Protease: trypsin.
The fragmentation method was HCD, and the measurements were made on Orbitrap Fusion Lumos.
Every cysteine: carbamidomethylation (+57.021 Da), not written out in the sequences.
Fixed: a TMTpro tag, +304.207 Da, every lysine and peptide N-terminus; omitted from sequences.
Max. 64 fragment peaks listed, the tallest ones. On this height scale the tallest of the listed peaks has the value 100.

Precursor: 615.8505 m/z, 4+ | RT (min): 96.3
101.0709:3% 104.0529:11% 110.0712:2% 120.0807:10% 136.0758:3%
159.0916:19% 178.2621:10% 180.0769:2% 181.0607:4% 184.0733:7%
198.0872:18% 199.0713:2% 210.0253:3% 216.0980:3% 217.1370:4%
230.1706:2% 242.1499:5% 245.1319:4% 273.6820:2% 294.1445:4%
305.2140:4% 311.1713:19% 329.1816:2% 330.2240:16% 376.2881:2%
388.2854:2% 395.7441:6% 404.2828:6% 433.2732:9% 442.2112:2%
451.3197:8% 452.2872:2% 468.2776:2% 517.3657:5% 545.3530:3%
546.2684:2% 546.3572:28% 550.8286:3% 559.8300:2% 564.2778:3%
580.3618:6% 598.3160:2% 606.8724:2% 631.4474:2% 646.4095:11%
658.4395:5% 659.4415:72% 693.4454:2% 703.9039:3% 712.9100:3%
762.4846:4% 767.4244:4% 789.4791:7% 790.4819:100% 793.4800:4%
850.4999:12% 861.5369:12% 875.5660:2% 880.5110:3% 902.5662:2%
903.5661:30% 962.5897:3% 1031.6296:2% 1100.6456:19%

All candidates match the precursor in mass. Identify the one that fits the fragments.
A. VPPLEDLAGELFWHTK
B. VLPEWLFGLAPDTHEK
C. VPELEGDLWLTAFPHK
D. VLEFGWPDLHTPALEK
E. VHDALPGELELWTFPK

Option D.

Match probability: 0.99
Fragment ions: 110.0712 -> immonium H | 120.0807 -> immonium F | 159.0916 -> immonium W | 305.2140 -> cleaved tag | 376.2881 -> a_1 | 404.2828 -> b_1 | 451.3197 -> y_1 | 517.3657 -> b_2 | 580.3618 -> y_2 | 606.8724 -> y_8++ | 646.4095 -> b_3 | 693.4454 -> y_3 | 703.9039 -> y_10-H2O++ | 712.9100 -> y_10++ | 793.4800 -> b_4 | 850.4999 -> b_5 | 861.5369 -> y_5 | 962.5897 -> y_6